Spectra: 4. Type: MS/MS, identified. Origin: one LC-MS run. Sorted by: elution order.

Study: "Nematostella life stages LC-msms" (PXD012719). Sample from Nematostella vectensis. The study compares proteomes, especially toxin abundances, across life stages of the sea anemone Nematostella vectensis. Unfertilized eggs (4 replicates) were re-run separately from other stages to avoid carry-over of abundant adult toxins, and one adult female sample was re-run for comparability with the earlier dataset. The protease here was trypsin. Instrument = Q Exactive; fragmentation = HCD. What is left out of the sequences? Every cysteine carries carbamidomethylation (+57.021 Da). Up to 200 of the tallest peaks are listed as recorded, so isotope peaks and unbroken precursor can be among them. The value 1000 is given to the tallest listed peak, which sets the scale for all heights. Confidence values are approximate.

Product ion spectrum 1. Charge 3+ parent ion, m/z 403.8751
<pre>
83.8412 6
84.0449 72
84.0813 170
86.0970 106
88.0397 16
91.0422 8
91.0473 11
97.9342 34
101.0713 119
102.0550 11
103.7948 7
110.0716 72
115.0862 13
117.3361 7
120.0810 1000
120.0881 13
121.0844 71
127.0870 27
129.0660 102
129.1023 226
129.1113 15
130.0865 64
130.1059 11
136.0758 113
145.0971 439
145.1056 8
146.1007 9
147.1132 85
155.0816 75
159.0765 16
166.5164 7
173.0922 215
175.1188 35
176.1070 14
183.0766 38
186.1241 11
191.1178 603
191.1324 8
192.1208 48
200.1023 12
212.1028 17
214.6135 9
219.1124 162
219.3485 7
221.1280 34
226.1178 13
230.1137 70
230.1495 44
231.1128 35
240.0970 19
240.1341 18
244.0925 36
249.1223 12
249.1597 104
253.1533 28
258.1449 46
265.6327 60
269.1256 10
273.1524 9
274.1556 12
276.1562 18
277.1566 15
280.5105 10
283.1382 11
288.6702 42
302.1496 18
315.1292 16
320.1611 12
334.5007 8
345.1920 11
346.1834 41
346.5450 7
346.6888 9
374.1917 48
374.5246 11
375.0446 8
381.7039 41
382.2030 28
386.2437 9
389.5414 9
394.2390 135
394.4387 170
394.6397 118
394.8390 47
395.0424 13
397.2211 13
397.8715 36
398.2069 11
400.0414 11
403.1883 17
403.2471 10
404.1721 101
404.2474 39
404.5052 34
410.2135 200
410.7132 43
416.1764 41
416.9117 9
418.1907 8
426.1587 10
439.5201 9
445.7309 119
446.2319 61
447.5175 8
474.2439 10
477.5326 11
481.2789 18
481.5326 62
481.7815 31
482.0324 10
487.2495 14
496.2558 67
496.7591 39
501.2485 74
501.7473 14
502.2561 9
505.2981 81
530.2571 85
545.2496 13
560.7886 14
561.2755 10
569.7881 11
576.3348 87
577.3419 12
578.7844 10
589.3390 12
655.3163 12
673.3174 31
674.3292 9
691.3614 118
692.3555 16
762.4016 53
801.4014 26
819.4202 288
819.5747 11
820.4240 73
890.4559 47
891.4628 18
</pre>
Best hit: AFTAGADATKEK
Estimated confidence: firm, 99%
Modifications: none | Monoisotopic mass: 1208.6037 Da | Precursor mass error: -0.2 ppm | Stretches of unproven order: T9-K10
Annotation:
| m/z | ion |
|---|---|
| 84.0449 | imm. E-H2O |
| 84.0813 | imm. K-NH3 |
| 88.0397 | imm. D |
| 101.0713 | AG-CO internal |
| 102.0550 | imm. E |
| 120.0810 | imm. F |
| 121.0844 | imm. F isotope |
| 129.0660 | AG internal |
| 129.1023 | y1-H2O |
| 130.0865 | y1-NH3 |
| 130.1059 | y1-H2O isotope |
| 145.0971 | TA-CO internal |
| 146.1007 | TA-CO internal isotope |
| 147.1132 | y1 |
| 155.0816 | TA-H2O internal |
| 173.0922 | TA internal |
| 191.1178 | a2 |
| 192.1208 | a2 isotope |
| 200.1023 | AGA internal |
| 212.1028 | TAG-H2O internal |
| 219.1124 | b2 |
| 221.1280 | FT-CO internal |
| 230.1137 | TAG internal |
| 230.1495 | TK internal |
| 231.1128 | FT-H2O internal |
| 244.0925 | GAD internal |
| 249.1223 | FT internal |
| 253.1533 | y4^2 |
| 258.1449 | y2-H2O |
| 276.1562 | y2 |
| 288.6702 | y5^2 |
| 302.1496 | b3-H2O |
| 315.1292 | AGAD internal |
| 320.1611 | b3 |
| 346.1834 | y6^2 |
| 346.6888 | y6^2 isotope |
| 381.7039 | y7^2 |
| 382.2030 | y7^2 isotope |
| 386.2437 | y3-H2O |
| 397.8715 | precursor-H2O^3 |
| 398.2069 | precursor-H2O^3 isotope |
| 410.2135 | y8^2 |
| 410.7132 | y8^2 isotope |
| 445.7309 | y9^2 |
| 446.2319 | y9^2 isotope |
| 487.2495 | y10-H2O^2 |
| 496.2558 | y10^2 |
| 496.7591 | y10^2 isotope |
| 501.2485 | b6-H2O |
| 502.2561 | b6-H2O isotope |
| 505.2981 | y4 |
| 560.7886 | y11-H2O^2 |
| 561.2755 | y11-NH3^2 |
| 569.7881 | y11^2 |
| 576.3348 | y5 |
| 577.3419 | y5 isotope |
| 674.3292 | y6-NH3 |
| 691.3614 | y6 |
| 762.4016 | y7 |
| 801.4014 | y8-H2O |
| 819.4202 | y8 |
| 820.4240 | y8 isotope |
| 890.4559 | y9 |
| 891.4628 | y9 isotope |

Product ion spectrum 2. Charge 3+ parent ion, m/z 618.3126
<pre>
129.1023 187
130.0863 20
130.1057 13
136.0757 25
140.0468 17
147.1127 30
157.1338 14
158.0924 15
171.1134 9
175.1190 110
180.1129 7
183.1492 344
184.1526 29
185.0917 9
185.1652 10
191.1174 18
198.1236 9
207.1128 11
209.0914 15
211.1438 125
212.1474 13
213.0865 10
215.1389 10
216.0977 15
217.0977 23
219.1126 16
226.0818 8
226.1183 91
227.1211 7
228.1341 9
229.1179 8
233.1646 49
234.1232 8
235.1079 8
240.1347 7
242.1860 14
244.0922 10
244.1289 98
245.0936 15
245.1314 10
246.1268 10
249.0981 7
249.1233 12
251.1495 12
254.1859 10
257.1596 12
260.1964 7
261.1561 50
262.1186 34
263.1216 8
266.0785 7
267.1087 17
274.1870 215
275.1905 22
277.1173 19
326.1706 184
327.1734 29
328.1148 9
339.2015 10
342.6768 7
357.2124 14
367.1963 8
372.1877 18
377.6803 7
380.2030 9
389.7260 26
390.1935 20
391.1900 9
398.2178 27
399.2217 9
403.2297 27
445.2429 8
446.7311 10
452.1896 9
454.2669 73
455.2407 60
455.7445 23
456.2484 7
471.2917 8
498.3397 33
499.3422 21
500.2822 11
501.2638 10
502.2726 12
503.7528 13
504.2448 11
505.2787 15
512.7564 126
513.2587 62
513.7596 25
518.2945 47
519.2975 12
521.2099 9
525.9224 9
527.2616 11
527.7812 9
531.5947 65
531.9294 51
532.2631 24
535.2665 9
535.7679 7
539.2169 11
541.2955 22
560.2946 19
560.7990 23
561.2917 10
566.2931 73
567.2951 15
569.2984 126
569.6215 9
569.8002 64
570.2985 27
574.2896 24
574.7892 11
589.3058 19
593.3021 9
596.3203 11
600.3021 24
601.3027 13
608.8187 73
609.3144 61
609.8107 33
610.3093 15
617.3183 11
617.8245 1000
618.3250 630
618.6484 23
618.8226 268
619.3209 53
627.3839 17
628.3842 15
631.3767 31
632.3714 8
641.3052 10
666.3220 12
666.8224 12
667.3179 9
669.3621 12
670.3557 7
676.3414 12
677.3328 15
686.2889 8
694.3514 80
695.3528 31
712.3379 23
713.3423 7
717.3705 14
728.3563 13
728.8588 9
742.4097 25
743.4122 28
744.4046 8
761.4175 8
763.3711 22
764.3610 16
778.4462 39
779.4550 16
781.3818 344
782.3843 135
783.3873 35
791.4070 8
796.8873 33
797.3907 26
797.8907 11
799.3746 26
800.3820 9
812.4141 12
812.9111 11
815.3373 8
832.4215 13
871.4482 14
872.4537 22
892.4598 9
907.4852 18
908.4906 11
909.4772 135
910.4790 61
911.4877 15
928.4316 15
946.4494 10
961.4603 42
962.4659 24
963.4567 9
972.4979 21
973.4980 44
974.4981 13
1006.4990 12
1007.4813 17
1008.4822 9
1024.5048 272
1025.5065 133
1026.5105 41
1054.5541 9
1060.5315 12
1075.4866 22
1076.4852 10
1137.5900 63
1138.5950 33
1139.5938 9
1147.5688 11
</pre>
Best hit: FLHENASFEFLKENK
Estimated confidence: good, 90%
Modifications: none | Monoisotopic mass: 1851.9155 Da | Precursor mass error: +0.2 ppm | Stretches of unproven order: F1-L2
Annotation:
| m/z | ion |
|---|---|
| 129.1023 | y1-H2O |
| 130.0863 | y1-NH3 |
| 130.1057 | y1-H2O isotope |
| 147.1127 | y1 |
| 233.1646 | a2 |
| 244.1289 | y2-NH3 |
| 245.1314 | y2-NH3 isotope |
| 261.1561 | b2 |
| 372.1877 | y3-H2O |
| 380.2030 | b3-H2O |
| 389.7260 | y6^2 |
| 390.1935 | y3 |
| 391.1900 | b7-H2O^2 |
| 398.2178 | b3 |
| 399.2217 | b3 isotope |
| 445.2429 | y7-H2O^2 |
| 500.2822 | y4-H2O |
| 501.2638 | y4-NH3 |
| 518.2945 | y4 |
| 519.2975 | y4 isotope |
| 527.2616 | b4 |
| 527.7812 | y8^2 |
| 531.5947 | y13^3 |
| 531.9294 | y13^3 isotope |
| 532.2631 | y13^3 2nd isotope |
| 631.3767 | y5 |
| 641.3052 | b5 |
| 712.3379 | b6 |
| 713.3423 | b6 isotope |
| 728.3563 | y12^2 |
| 728.8588 | y12^2 isotope |
| 761.4175 | y6-NH3 |
| 778.4462 | y6 |
| 779.4550 | y6 isotope |
| 796.8873 | b13^2 |
| 797.3907 | b13^2 isotope |
| 797.8907 | b13^2 2nd isotope |
| 799.3746 | b7 |
| 800.3820 | b7 isotope |
| 907.4852 | y7 |
| 908.4906 | y7 isotope |
| 928.4316 | b8-H2O |
| 946.4494 | b8 |
| 1054.5541 | y8 |
| 1075.4866 | b9 |
| 1076.4852 | b9 isotope |

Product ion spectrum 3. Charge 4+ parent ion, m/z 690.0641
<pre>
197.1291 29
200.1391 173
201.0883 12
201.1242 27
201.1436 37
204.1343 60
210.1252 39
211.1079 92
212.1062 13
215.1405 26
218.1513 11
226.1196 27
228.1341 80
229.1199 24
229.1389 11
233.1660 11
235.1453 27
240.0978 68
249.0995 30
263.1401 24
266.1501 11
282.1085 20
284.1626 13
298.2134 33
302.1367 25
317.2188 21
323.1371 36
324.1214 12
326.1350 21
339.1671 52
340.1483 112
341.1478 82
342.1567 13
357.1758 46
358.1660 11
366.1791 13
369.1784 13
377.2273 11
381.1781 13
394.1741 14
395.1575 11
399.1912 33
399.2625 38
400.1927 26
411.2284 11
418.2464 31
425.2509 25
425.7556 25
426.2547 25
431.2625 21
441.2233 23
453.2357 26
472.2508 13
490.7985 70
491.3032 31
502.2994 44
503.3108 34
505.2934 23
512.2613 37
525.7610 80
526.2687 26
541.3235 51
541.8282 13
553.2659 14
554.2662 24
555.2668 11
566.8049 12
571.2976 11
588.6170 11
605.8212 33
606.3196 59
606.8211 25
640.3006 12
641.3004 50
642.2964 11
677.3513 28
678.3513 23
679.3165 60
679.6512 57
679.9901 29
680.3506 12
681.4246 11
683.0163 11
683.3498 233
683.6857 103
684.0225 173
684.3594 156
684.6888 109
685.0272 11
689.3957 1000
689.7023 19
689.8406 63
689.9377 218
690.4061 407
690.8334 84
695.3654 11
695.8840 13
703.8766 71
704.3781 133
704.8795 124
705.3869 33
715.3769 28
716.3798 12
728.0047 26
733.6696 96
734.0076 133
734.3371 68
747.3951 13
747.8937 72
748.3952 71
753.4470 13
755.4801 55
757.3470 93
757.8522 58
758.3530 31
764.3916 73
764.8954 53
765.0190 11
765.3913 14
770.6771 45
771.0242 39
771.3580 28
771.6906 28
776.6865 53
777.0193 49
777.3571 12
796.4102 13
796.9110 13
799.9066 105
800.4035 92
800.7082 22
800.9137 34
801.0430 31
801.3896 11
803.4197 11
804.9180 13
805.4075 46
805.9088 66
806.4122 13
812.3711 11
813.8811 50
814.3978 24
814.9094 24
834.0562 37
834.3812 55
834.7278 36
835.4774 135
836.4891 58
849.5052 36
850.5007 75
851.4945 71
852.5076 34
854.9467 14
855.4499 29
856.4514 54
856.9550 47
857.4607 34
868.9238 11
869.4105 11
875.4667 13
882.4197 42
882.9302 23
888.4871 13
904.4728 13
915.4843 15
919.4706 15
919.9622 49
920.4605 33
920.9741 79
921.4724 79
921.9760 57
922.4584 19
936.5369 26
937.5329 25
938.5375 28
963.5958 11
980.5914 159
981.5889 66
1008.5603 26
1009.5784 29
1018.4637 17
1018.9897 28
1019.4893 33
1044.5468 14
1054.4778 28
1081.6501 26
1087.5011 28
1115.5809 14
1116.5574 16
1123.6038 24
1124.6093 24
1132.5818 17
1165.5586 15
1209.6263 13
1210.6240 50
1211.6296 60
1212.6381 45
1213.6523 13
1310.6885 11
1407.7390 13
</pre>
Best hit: EQTAEYGTNHIYNADTFNEMRPR
Estimated confidence: good, 90%
Modifications: none | Monoisotopic mass: 2756.2249 Da | Precursor mass error: +0.9 ppm | Stretches of unproven order: E1-Q2, T3-A4, G7-N9, Y12-A14, T16-R23
Annotation:
| m/z | ion |
|---|---|
| 240.0978 | b2-H2O |
| 525.7610 | y8^2 |
| 588.6170 | y14^3 |
| 679.3165 | y17^3 |
| 679.6512 | y17^3 isotope |
| 679.9901 | y17^3 2nd isotope |
| 733.6696 | y18^3 |
| 734.0076 | y18^3 isotope |
| 734.3371 | y18^3 2nd isotope |
| 757.3470 | y12^2 |
| 757.8522 | y12^2 isotope |
| 758.3530 | y12^2 2nd isotope |
| 776.6865 | y19^3 |
| 777.0193 | y19^3 isotope |
| 777.3571 | y19^3 2nd isotope |
| 813.8811 | y13^2 |
| 834.0562 | y21^3 |
| 882.4197 | y14^2 |
| 1018.4637 | y17^2 |
| 1165.5586 | y9 |

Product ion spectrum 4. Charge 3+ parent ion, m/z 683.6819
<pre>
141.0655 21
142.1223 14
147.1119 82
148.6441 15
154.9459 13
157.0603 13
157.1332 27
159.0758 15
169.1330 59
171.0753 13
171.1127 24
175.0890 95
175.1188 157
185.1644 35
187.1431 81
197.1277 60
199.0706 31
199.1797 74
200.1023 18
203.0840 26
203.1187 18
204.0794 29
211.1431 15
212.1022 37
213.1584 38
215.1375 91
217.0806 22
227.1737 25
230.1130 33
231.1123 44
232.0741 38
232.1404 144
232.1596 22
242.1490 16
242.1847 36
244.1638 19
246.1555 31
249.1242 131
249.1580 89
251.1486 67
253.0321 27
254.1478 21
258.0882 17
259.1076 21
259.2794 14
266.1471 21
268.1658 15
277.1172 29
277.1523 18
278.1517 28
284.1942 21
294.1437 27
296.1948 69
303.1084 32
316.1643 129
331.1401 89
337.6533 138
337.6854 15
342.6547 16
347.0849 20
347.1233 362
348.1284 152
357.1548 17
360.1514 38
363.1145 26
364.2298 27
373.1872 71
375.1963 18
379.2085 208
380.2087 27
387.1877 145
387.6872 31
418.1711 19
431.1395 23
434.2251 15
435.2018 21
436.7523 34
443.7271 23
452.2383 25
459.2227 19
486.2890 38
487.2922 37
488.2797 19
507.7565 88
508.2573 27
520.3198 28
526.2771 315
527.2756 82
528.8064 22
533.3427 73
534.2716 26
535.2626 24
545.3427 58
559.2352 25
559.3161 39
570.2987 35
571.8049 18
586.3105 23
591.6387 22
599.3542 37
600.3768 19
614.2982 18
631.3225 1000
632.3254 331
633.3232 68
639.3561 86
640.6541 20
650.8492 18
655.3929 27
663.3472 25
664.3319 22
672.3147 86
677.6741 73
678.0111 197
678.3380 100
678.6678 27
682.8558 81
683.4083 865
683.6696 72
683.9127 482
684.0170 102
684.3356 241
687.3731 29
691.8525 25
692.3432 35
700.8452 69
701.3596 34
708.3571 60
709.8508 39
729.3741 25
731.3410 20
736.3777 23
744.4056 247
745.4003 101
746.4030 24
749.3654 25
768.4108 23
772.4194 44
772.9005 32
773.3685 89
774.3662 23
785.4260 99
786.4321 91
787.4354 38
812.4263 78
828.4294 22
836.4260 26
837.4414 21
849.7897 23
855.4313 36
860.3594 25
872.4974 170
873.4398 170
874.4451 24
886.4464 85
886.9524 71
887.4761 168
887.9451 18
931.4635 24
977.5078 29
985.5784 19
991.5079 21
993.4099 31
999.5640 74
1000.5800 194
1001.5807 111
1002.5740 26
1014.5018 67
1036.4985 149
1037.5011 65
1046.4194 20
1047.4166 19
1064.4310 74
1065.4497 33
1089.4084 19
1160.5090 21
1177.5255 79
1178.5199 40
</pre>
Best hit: EFTQKDEDAIKIPVMER
Estimated confidence: firm, 99%
Modifications: none | Monoisotopic mass: 2048.0248 Da | Precursor mass error: -0.5 ppm | Stretches of unproven order: E1-F2, E7-D8
Annotation:
| m/z | ion |
|---|---|
| 175.1188 | y1 |
| 249.1242 | a2 |
| 259.1076 | b2-H2O |
| 277.1172 | b2 |
| 316.1643 | y5^2 |
| 360.1514 | b3-H2O |
| 418.1711 | y3-NH3 |
| 431.1395 | DEDA internal |
| 435.2018 | y3 |
| 436.7523 | y7^2 |
| 528.8064 | y9^2 |
| 534.2716 | y4 |
| 591.6387 | y15^3 |
| 614.2982 | y5-NH3 |
| 631.3225 | y5 |
| 632.3254 | y5 isotope |
| 633.3232 | y5 2nd isotope |
| 650.8492 | y11^2 |
| 677.6741 | precursor-H2O^3 |
| 678.0111 | precursor-NH3^3 |
| 700.8452 | b12-H2O^2 |
| 708.3571 | y12^2 |
| 709.8508 | b12^2 |
| 731.3410 | b6-H2O |
| 744.4056 | y6 |
| 749.3654 | b13-H2O^2 |
| 772.4194 | y13^2 |
| 836.4260 | y14^2 |
| 860.3594 | b7-H2O |
| 872.4974 | y7 |
| 873.4398 | b15^2 |
| 985.5784 | y8 |
| 993.4099 | b8 |
| 1046.4194 | b9-H2O |
| 1047.4166 | b9-H2O isotope |
| 1064.4310 | b9 |
| 1160.5090 | b10-NH3 |
| 1177.5255 | b10 |
| 1178.5199 | b10 isotope |
Probable second peptide in the scan: HLNHGDVLQYGEQALEAR (3+), giving y2 246.1555, b2 251.1486, y3 375.1963, y4 488.2797, y5 559.3161, y6 687.3731, b7 773.3685, b8 886.4464, b9 1014.5018, y9 1036.4985